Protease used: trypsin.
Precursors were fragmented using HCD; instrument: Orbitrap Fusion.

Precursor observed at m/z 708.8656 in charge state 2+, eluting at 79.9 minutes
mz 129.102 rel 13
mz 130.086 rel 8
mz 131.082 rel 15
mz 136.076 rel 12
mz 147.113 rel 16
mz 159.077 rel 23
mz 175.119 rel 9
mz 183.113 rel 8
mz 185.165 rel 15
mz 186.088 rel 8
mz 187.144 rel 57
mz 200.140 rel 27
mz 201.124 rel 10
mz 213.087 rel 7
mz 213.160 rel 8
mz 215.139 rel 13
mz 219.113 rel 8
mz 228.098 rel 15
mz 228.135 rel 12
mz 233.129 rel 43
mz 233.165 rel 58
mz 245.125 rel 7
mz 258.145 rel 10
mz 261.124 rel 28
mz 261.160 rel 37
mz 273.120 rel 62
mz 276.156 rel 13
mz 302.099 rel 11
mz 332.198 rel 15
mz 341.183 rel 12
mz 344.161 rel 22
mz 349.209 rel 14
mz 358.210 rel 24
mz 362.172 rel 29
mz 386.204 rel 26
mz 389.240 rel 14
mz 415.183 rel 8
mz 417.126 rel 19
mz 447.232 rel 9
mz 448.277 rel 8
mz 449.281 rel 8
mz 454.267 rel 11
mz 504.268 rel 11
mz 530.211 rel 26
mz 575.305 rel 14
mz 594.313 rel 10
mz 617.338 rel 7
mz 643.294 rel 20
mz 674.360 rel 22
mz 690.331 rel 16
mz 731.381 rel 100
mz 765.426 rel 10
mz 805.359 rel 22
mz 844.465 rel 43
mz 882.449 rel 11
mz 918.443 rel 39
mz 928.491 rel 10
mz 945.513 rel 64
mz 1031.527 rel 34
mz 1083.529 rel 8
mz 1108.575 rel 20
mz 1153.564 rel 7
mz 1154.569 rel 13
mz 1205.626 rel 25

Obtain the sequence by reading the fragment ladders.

The precursor's neutral mass is 1415.717 Da, given m/z 708.8656 and charge 2+.

y series | from C-terminus | start H2O + H+ (19.018):
y1 147.113: +128.095 = K
y2 276.156: +129.043 = E
y3 389.240: +113.084 = L/I
y4 504.268: +115.028 = D
y5 575.305: +71.037 = A
y6 690.331: +115.026 = D
y7 805.359: +115.028 = D
y8 918.443: +113.084 = L/I
y9 1031.527: +113.084 = L/I
How far from the last y ion to MH+? 385.20 = an unread stretch

b-ion series, N-terminus onward, starting at 1.007 (a proton):
b2 159.077: +158.070 = possibly A + S, or G + T (order not shown)
b3 273.120: +114.043 = N
b4 386.204: +113.084 = L/I

These steps get as far as <158.070>NLLLDDADLEK, leaving the gaps open. L stands for leucine or isoleucine, which have the same mass.

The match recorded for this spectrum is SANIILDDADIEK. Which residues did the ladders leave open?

158.070: SA, 158.069 by calculation
The peptide's calculated mass is 1415.714 Da.

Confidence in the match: almost certain
Explained peaks: y1 +K = 147.11, y2 +E = 276.16, y3 +I = 389.24, y4 +D = 504.27, y5 +A = 575.31, y6 +D = 690.33, y7 +D = 805.36, y8 +L = 918.44, y9 +I = 1031.53, b2 +SA = 159.08, b3 +N = 273.12, b4 +I = 386.20, y1-H2O = 129.10, y1-NH3 = 130.09, y2-H2O = 258.15, a2 = 131.08, a3 = 245.13, a4 = 358.21, int. DDA = 302.10, int. LDDA = 415.18, int. DDAD = 417.13
Likely interfering peptide: VLPYTIGGGIGQSR (2+), giving y1 = 175.12, b2 = 213.16, y4 = 447.23, y6 = 617.34, y7 = 674.36, y8 = 731.38, y9 = 844.47, y10 = 945.51, y11 = 1108.58, y12 = 1205.63